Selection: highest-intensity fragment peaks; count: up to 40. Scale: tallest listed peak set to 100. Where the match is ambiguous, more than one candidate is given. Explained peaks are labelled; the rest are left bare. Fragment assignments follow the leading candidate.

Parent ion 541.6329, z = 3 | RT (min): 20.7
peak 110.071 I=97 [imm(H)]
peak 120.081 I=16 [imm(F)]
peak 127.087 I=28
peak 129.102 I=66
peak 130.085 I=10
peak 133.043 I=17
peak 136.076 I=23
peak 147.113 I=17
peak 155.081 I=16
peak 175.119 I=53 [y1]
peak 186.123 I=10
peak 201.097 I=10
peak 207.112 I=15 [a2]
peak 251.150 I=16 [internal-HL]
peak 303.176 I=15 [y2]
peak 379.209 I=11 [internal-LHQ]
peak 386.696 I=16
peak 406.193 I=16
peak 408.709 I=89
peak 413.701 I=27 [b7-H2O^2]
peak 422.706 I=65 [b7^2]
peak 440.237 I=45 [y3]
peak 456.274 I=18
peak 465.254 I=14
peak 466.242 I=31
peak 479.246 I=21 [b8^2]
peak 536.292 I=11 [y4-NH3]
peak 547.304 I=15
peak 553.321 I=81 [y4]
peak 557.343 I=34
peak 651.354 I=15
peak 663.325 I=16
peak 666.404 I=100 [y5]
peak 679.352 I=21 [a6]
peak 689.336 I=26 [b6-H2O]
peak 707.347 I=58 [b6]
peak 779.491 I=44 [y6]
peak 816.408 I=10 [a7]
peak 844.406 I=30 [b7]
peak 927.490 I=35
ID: SFRQSTHLILHQR
Posterior probability: 99%
PTMs: none; Molecular formula: C71H115N25O19

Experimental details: Sample details: run type: standard. The fragments were produced by HCD. Origin: chemical peptide synthesis.